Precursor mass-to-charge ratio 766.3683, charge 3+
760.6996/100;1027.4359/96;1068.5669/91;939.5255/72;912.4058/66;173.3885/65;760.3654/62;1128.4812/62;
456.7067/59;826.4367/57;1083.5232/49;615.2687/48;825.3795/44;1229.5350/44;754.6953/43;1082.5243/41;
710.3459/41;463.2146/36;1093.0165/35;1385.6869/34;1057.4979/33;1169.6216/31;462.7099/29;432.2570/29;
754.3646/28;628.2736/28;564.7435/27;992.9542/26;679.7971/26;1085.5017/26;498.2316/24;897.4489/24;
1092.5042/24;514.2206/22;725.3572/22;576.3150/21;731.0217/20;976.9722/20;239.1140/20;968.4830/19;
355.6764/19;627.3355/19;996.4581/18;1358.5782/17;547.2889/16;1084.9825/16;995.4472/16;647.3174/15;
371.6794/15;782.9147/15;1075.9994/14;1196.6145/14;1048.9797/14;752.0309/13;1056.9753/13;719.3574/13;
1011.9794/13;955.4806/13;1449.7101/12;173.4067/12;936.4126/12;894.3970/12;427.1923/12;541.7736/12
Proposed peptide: IAQIRN[+0.9840]EIETTDSDYDREK
Estimated confidence: 95%
PTMs: deamidation on N6
Matched intensity: 60%
Backbone bonds with an ion: 15 of 18
From protein: Chaperonin GroEL (groL2, A0A0D8FWT3)
Protein positions: 344-362
Protein's organism: Ferrimicrobium acidiphilum
Measured neutral mass: 2296.083 Da
Annotated peaks:
- y3, 432.2570
- y4, 547.2889
- y5, 710.3459
- y5++, 355.6764
- y6, 825.3795
- y7, 912.4058
- y7++, 456.7067
- y8, 1027.4359
- y8++, 514.2206
- y9, 1128.4812
- y9++, 564.7435
- y10, 1229.5350
- y10++, 615.2687
- y11, 1358.5782
- y11++, 679.7971
- y15++, 936.4126
- y16++, 992.9542
- y17++, 1056.9753
- y18++, 1092.5042
- b7, 826.4367
- b8, 939.5255
- b9, 1068.5669
- b10, 1169.6216
- b12, 1385.6869
- b18++, 1075.9994
- y7-H2O, 894.3970
- b10-H2O++, 576.3150
- precursor-H2O+++, 760.3654
- precursor-NH3+++, 760.6996

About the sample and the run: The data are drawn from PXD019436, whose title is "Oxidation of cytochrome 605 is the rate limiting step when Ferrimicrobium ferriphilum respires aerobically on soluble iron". This sample is of Ferrimicrobium acidiphilum DSM 19497 origin. Experimental condition: run type: fraction series; strain: DSM 19497; material: cells; fraction: basic reverse phase fraction 04. Cleaved with trypsin. Fragmentation was carried out by HCD, with Orbitrap Fusion as the instrument.